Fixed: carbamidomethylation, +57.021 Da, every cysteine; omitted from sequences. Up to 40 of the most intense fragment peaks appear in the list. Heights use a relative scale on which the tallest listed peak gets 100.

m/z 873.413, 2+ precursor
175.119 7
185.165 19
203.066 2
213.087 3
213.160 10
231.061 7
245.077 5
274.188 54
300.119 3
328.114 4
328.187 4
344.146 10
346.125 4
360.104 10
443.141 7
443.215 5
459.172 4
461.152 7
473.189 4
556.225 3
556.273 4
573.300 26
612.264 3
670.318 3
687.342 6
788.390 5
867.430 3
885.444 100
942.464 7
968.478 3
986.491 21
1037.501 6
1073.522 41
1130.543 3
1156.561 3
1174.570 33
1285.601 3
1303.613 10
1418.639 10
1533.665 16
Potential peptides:
  VLDDETSTPTNPSDVR: near certain
Monoisotopic mass: 1744.8115 Da
Neutral mass: 1744.811 Da
Specificity: one end was not made by the enzyme
Order not fixed by the main ion series: V1-L2, P12-D14
Ion assignments:
885.444 y8
274.188 y2
1073.522 y10
1174.570 y11
573.300 y5
986.491 y9
185.165 a2
1533.665 y14
344.146 internal-LDD
360.104 internal-DDE
1418.639 y13
1303.613 y12
213.160 b2
231.061 internal-DD
175.119 y1
461.152 internal-DDET
687.342 y6
245.077 internal-DE
788.390 y7
443.215 b4
556.273 y5-NH3
328.187 b3
346.125 internal-DET
473.189 internal-LDDE
328.114 internal-DET-H2O
1285.601 y12-H2O
867.430 y8-H2O
1156.561 y11-H2O
968.478 y9-H2O
670.318 y6-NH3
612.264 internal-PTNPSD
300.119 internal-PSD
203.066 internal-SD

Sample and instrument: Source organism: Caenorhabditis elegans. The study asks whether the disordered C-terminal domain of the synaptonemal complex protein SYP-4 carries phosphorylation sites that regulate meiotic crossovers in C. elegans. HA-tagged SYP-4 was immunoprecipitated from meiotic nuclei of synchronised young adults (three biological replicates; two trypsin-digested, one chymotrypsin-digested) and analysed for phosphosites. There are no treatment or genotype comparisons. Experimental condition: strain: syp-4::ha(ie29); gfp::cosa-1(meIs8); genotype: HA-tagged SYP-4, GFP-tagged COSA-1; material: meiotic nuclei from germline; time: young adult (48 hours after L1); medium: peptone-enriched nematode growth medium with E. coli OP50; treatment: bait: anti-HA antibody (SYP-4::HA); extract: anti-HA immunoprecipitation, in-gel digestion. Digestion was done with chymotrypsin.